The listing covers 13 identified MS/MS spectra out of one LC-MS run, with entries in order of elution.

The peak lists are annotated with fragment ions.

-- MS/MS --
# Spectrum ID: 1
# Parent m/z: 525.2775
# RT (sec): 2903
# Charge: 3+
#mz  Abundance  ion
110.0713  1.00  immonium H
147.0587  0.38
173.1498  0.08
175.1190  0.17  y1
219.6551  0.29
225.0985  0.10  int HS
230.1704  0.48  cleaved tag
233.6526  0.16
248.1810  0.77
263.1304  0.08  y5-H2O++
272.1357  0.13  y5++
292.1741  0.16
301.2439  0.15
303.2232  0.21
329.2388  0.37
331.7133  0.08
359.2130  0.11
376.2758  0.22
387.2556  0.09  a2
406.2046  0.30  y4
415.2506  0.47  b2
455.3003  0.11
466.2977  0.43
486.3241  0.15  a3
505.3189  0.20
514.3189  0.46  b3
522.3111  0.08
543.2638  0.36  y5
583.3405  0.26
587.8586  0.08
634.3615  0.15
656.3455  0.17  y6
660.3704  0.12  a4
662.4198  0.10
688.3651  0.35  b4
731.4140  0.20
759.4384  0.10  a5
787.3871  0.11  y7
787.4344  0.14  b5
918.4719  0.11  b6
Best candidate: [+229.1629]-GQVC[+71.0371]VMIHSGSR
Match probability: 90%
Lower-ranked matches: none close
From protein: RNA-splicing ligase RtcB homolog (RTCB, Q9Y3I0) | Protein's organism: Homo sapiens | Neutral mass: 1572.811 Da

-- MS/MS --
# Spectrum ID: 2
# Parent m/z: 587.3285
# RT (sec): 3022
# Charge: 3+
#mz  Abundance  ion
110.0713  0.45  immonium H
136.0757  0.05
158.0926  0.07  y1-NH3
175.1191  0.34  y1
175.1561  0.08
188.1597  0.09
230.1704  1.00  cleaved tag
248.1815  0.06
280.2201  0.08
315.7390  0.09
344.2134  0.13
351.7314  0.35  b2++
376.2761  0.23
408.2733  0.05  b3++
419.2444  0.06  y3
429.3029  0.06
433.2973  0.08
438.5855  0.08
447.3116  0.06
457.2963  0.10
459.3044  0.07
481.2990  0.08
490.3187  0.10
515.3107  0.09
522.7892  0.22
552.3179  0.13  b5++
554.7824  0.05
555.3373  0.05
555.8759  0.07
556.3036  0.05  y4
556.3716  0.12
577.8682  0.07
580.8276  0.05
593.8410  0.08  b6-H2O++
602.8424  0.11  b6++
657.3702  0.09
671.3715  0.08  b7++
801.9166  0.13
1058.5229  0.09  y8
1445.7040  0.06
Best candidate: [+229.1629]-K[+229.1629]DLC[+71.0371]NTHLMR
Match probability: 90%
Lower-ranked matches: none close
From protein: DNA-dependent protein kinase catalytic subunit (PRKDC, P78527) | Protein's organism: Homo sapiens | Neutral mass: 1758.964 Da

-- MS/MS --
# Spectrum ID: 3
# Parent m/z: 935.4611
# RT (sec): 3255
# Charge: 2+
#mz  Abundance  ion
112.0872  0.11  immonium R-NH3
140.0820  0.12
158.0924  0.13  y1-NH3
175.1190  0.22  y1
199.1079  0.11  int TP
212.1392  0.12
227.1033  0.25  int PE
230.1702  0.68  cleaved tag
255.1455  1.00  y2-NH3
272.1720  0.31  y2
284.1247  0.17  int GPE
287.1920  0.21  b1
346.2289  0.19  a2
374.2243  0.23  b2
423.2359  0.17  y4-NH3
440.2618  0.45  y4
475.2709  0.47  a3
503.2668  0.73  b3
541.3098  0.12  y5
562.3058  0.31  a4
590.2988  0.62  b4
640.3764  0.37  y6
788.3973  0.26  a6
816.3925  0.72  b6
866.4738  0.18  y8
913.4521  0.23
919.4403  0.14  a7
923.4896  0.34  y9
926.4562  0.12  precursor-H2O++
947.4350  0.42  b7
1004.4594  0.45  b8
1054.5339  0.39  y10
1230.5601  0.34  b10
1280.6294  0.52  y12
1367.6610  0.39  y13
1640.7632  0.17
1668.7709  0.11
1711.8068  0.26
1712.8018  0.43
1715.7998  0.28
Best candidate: [+229.1629]-GSESPEMGPEVTPAPR
Match probability: 90%
Lower-ranked matches: none close
PTMs: a TMT 6/10/11-plex tag on the N-terminus | Calculated monoisotopic mass: 1868.9141 Da | Cleavages seen: 12 of 15 | From protein: DNA-binding protein RFX5 (RFX5, P48382) | Protein's organism: Homo sapiens | Neutral mass: 1868.908 Da

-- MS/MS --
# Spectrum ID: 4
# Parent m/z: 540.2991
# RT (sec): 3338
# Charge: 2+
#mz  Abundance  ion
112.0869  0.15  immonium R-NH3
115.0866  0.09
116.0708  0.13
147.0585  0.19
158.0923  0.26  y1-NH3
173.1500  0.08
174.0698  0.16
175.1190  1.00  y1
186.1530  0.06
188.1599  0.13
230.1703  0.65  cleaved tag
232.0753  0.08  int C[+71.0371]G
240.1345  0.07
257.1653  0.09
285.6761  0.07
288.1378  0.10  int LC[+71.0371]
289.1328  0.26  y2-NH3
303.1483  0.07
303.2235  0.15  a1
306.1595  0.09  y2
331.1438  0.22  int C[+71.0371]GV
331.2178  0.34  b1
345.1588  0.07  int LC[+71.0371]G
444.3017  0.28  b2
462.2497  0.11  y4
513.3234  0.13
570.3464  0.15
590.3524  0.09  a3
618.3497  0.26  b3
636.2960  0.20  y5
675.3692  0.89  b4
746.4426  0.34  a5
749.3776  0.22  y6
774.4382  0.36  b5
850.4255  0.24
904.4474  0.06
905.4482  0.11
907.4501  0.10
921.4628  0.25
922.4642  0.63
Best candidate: [+229.1629]-TLC[+71.0371]GVMR
Match probability: 90%
Lower-ranked matches: none close
From protein: Spermatid perinuclear RNA-binding protein (STRBP, Q96SI9) | Protein's organism: Homo sapiens | Neutral mass: 1078.584 Da

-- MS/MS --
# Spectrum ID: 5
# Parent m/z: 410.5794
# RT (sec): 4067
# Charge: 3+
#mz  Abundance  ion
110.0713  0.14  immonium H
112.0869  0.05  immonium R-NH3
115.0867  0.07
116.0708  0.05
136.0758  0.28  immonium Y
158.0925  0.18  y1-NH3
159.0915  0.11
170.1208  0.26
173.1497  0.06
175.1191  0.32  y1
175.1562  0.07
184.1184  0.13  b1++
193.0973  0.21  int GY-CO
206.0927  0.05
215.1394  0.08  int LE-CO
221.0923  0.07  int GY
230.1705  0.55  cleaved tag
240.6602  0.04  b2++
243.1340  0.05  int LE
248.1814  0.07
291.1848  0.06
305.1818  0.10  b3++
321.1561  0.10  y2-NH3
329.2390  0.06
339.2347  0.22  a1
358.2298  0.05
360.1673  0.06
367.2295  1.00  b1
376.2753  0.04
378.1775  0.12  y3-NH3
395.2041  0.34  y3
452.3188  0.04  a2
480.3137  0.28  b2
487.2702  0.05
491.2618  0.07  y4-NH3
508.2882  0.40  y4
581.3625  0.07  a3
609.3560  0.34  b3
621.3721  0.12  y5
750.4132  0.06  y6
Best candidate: [+229.1629]-HLEILGYR
Match probability: 99%
Lower-ranked matches: none close
PTMs: a TMT 6/10/11-plex tag on the N-terminus | Calculated monoisotopic mass: 1228.7131 Da | Cleavages seen: 6 of 7 | From protein: FAST kinase domain-containing protein 1, mitochondrial (FASTKD1, Q53R41) | Protein's organism: Homo sapiens | Neutral mass: 1228.716 Da

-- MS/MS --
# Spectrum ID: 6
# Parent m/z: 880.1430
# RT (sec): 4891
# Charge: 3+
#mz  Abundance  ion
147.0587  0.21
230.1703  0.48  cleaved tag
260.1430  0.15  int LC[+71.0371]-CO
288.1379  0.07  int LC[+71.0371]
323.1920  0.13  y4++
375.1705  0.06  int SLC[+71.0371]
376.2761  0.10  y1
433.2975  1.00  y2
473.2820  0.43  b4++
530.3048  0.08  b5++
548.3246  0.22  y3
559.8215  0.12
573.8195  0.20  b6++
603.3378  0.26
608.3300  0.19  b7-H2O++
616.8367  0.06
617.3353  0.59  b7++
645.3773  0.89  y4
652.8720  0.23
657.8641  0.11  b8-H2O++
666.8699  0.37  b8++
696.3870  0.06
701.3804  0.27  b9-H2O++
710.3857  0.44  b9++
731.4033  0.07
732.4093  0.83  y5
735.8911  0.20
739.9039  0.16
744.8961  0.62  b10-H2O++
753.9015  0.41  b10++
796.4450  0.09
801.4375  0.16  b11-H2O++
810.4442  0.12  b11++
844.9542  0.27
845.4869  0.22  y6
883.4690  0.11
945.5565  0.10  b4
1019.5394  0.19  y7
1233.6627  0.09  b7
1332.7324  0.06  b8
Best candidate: [+229.1629]-WK[+229.1629]GDNSSVSSLC[+71.0371]ISPDGK[+229.1629]
Match probability: 90%
Lower-ranked matches: none close
From protein: WD repeat-containing protein 43 (WDR43, Q15061) | Protein's organism: Homo sapiens | Neutral mass: 2637.407 Da

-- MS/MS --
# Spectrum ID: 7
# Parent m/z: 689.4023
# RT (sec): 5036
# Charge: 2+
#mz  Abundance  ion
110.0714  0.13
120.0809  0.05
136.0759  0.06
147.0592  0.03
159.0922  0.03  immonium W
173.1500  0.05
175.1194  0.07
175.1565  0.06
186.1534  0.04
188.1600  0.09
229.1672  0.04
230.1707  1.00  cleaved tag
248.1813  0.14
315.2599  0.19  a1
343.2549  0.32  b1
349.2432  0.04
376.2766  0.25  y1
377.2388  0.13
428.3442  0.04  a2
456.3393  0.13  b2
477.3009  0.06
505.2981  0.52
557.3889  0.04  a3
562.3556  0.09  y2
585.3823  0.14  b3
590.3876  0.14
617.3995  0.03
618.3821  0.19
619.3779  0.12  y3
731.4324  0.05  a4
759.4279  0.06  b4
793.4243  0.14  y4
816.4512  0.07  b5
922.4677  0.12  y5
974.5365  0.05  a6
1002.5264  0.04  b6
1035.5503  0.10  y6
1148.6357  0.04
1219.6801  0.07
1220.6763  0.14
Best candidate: [+229.1629]-LIEC[+71.0371]GWK[+229.1629]
Match probability: 90%
Lower-ranked matches: none close
From protein: Transcription and mRNA export factor ENY2 (ENY2, Q9NPA8) | Protein's organism: Homo sapiens | Neutral mass: 1376.790 Da

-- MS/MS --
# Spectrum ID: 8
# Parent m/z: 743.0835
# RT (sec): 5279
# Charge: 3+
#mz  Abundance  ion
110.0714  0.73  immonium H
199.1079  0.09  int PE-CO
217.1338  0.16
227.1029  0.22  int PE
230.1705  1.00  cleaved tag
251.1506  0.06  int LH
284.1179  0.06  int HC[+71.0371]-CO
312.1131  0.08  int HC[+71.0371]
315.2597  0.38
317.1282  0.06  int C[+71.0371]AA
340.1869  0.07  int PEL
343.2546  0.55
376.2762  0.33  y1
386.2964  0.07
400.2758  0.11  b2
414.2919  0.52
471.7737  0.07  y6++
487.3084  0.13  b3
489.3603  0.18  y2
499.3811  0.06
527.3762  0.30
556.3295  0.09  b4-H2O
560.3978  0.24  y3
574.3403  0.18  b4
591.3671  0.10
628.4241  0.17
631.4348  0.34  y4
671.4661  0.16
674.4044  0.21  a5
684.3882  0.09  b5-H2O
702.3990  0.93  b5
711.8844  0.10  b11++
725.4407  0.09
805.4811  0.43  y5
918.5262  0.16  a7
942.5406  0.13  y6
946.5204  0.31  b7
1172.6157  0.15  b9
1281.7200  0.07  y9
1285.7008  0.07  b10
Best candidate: [+229.1629]-GISSQPFPELHC[+71.0371]AALK[+229.1629]
Match probability: 90%
Lower-ranked matches: none close
From protein: 26S proteasome non-ATPase regulatory subunit 5 (PSMD5, Q16401) | Protein's organism: Homo sapiens | Neutral mass: 2226.229 Da

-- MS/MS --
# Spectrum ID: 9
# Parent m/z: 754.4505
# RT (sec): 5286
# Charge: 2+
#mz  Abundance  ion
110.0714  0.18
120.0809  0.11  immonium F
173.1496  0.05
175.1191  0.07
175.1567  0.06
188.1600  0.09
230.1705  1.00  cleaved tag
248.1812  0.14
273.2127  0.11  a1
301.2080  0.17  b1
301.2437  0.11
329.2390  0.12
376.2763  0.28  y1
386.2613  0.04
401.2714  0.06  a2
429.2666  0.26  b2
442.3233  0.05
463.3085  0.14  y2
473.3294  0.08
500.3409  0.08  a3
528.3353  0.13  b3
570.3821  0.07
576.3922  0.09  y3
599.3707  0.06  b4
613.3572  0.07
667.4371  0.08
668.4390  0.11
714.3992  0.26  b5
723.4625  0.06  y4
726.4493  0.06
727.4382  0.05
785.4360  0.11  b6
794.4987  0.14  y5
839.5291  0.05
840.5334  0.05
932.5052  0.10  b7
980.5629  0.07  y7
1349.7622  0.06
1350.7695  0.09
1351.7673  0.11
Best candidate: [+229.1629]-AQVADAFLSK[+229.1629]
Match probability: 99%
Lower-ranked matches: none close
PTMs: a TMT 6/10/11-plex tag on the N-terminus and a TMT 6/10/11-plex tag on K10 | Calculated monoisotopic mass: 1506.8812 Da | Cleavages seen: 9 of 9 | From protein: Conserved oligomeric Golgi complex subunit 6 (COG6, Q9Y2V7) | Protein's organism: Homo sapiens | Neutral mass: 1506.886 Da

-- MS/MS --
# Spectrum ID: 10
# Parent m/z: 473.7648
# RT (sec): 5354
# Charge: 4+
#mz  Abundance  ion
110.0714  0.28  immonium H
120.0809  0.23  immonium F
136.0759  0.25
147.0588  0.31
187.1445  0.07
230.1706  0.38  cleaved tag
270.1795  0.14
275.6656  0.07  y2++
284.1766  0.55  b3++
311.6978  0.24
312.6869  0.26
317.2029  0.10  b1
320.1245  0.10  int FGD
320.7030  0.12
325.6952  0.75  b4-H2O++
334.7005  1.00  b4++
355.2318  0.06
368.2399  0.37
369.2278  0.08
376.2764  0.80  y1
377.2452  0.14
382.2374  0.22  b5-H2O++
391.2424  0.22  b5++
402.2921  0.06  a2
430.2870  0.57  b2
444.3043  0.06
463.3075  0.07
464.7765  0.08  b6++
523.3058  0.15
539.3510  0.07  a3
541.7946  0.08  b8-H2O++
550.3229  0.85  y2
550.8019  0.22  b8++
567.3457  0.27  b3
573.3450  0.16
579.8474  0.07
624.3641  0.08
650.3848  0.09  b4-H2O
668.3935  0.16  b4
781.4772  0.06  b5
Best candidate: [+229.1629]-SLHTLFGDELC[+71.0371]K[+229.1629]
Match probability: 90%
Lower-ranked matches: none close
From protein: Albumin (ALB, P02769) | Protein's organism: Bos taurus | Neutral mass: 1891.030 Da

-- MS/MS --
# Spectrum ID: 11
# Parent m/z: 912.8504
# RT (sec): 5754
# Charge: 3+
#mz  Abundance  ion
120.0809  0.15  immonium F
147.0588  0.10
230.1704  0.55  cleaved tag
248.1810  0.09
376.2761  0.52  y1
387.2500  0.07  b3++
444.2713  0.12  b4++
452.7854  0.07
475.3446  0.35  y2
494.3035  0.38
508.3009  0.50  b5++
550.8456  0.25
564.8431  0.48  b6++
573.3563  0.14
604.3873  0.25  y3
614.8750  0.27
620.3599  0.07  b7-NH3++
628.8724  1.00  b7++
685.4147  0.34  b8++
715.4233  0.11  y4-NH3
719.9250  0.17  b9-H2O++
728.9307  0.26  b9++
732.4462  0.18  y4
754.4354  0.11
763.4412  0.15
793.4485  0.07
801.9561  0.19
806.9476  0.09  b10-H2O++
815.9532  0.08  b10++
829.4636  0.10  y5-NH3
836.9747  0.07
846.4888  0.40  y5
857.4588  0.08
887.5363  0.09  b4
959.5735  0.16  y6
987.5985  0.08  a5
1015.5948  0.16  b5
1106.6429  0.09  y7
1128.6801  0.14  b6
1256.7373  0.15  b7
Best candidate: [+229.1629]-GK[+229.1629]ENQLQLSC[+71.0371]FINQEVK[+229.1629]
Match probability: 90%
Lower-ranked matches: none close
From protein: Ubiquitin carboxyl-terminal hydrolase 14 (USP14, P54578) | Protein's organism: Homo sapiens | Neutral mass: 2735.529 Da

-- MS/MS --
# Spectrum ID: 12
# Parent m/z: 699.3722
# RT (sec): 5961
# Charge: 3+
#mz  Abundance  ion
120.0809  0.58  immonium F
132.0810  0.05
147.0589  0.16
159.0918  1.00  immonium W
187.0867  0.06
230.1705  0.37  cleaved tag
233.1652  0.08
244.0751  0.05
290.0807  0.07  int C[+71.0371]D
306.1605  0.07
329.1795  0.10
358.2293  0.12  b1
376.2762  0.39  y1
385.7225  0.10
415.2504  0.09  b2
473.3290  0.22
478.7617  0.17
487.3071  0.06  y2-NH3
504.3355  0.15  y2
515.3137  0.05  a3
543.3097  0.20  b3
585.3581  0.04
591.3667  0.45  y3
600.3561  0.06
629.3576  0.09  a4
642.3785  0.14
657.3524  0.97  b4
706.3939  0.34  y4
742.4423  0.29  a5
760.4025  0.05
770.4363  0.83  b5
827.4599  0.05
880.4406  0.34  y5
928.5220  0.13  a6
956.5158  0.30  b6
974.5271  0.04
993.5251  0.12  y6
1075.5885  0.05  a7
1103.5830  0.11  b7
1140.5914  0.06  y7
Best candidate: [+229.1629]-QGQNLWFLC[+71.0371]DSQK[+229.1629]
Match probability: 90%
Lower-ranked matches: none close
From protein: Tyrosine-protein kinase BAZ1B (BAZ1B, Q9UIG0) | Protein's organism: Homo sapiens | Neutral mass: 2095.095 Da

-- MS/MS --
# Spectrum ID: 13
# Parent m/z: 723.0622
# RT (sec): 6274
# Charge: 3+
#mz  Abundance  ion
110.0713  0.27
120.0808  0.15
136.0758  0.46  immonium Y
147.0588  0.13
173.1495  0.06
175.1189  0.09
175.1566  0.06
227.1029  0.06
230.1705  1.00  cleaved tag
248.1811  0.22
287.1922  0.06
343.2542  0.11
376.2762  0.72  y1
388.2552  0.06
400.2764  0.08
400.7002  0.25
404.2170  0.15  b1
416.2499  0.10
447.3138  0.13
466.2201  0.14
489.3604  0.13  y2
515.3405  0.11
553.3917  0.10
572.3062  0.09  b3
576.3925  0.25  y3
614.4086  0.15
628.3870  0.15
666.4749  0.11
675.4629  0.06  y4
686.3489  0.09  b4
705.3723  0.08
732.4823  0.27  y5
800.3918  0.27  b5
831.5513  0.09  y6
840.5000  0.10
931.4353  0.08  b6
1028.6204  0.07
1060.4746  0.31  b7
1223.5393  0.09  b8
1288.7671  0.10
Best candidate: [+229.1629]-C[+71.0371]PANNMEYLVGVSIK[+229.1629]
Match probability: 90%
Lower-ranked matches: none close
From protein: Intermembrane lipid transfer protein VPS13C (VPS13C, Q709C8) | Protein's organism: Homo sapiens | Neutral mass: 2166.165 Da

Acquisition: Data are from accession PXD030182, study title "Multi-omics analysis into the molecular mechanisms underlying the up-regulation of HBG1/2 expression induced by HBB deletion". Taxonomy: Homo sapiens. Recorded for this sample: strain: HUDEP2; material: cells; mixed conditions: wild type and HBB knockout. Digest: trypsin. Fragmentation was carried out by HCD, with LTQ Orbitrap as the instrument.